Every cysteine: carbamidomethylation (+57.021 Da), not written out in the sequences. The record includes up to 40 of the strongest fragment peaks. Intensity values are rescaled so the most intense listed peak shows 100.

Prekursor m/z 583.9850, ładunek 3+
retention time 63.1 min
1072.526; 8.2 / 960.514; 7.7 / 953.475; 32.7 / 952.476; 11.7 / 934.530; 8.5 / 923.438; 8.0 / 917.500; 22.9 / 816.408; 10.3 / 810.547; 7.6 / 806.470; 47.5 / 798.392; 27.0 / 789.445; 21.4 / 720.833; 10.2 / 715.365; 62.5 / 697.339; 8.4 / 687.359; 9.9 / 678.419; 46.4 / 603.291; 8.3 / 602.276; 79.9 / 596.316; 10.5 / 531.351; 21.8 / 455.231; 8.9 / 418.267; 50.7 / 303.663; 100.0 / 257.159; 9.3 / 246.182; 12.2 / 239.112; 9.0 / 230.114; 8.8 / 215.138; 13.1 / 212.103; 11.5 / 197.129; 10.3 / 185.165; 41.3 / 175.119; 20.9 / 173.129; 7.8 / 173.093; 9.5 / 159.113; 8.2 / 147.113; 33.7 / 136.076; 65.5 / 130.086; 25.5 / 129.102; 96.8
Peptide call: KQETDITQQFITAVK
Confidence: 99%
Modifications: none
Precursor error: +1.3 ppm
Bonds covered: 11 of 14
Protein match: LysR family transcriptional regulator (IGS65_003545, A0AAX1K4E1)
Taxon: Streptococcus mutans
Measured neutral mass: 1748.933 Da
Order taken from the database: K1-Q2, E3-D5
Assignments:
129.102,y1-H2O
602.276,b5
715.365,b6
418.267,y4
806.470,y7
678.419,y6
147.113,y1
798.392,b7-H2O
130.086,y1-NH3
917.500,y8-NH3
531.351,y5
789.445,y7-NH3
215.138,int. IT
246.182,y2
212.103,int. TQ-H2O
197.129,int. IT-H2O
816.408,b7
173.093,int. TA
257.159,b2
230.114,int. TQ
934.530,y8
1072.526,b9
159.113,y3++

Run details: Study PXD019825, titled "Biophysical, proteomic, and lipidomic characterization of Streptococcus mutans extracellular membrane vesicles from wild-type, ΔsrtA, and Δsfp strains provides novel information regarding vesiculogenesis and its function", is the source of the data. Species sampled: Streptococcus mutans serotype C. Experimental condition: material: cytoplasmic membrane; medium: Terleckyj defined medium; genotype: wild type. The protease here was trypsin. Data acquired on Q Exactive HF.